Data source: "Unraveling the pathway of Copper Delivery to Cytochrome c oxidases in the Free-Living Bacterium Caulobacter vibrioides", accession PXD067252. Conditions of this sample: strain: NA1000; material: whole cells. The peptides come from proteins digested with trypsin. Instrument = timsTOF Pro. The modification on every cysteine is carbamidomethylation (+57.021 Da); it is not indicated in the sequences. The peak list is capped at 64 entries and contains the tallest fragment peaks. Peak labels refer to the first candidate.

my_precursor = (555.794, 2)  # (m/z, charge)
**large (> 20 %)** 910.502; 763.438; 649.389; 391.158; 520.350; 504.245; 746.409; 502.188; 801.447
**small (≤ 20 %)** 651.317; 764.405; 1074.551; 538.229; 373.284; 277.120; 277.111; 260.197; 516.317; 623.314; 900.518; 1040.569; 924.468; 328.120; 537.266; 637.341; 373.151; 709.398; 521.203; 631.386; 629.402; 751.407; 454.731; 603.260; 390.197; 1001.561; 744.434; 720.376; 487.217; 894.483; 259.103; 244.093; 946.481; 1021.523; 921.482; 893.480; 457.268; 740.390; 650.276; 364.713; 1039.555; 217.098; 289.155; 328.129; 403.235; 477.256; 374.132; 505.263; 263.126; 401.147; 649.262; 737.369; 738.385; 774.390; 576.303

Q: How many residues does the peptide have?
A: A total of 9 residues.

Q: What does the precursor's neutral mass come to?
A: Subtract 1.00728 from the m/z and multiply the result by 2: 1109.573 Da.

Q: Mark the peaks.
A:
260.197,y2 +LK
373.284,y3 +L
520.350,y4 +F
649.389,y5 +E
763.438,y6 +N
910.502,y7 +F
1039.555,y8 +E
631.386,y5-H2O
746.409,y6-NH3
893.480,y7-NH3
1021.523,y8-H2O
946.481,b8-H2O
244.093,internal NE
277.120,internal EF
504.245,internal NEFL
538.229,internal FNEF
894.483,y7-NH3 isotope

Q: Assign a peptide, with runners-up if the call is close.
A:
  AEFNEFLLK - secure

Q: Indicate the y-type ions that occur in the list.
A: y2, y3, y4, y5, y6, y7 and y8.